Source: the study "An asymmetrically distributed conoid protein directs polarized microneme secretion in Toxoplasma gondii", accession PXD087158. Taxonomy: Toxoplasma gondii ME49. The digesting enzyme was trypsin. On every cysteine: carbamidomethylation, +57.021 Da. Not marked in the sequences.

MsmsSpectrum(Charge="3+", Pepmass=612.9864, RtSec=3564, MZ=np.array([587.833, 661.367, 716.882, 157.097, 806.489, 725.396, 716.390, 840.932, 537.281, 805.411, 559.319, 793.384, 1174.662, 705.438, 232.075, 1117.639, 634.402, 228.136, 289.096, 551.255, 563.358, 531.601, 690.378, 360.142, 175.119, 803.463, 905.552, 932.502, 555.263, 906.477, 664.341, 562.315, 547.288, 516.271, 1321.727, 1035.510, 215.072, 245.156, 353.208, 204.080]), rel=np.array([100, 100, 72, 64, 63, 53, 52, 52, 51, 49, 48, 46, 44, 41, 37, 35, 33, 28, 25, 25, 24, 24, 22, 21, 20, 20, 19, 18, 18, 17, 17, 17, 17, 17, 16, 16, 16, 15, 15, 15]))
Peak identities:
- b2+, 157.097
- y1+, 175.119
- int. AC-CO, 204.080
- b3+, 228.136
- int. AC, 232.075
- int. CQ, 289.096
- y14+++, 537.281
- y10++, 559.319
- y4+, 563.358
- y11++, 587.833
- y5+, 634.402
- y12++, 661.367
- y6+, 705.438
- y13-H2O++, 716.390
- y13-NH3++, 716.882
- y13++, 725.396
- y14++, 805.411
- y7+, 806.489
- y15++, 840.932
- y8+, 905.552
- y10+, 1117.639
- y11+, 1174.662
- y12+, 1321.727
Match: GVACQFGPDVTAAFLKR
Chance of being right: 0.99
Modifications: only the fixed ones
Elemental formula: C82H129N23O23S
Monoisotopic mass: 1835.9352 Da
Precursor mass error: +1.2 ppm
Matched intensity: 75%
Backbone bonds with an ion: 12 of 16
Source protein: Serine/threonine-protein phosphatase T (TGME49_312200, A0A125YH76)
Residues: 452-468
Neutral mass: 1835.937 Da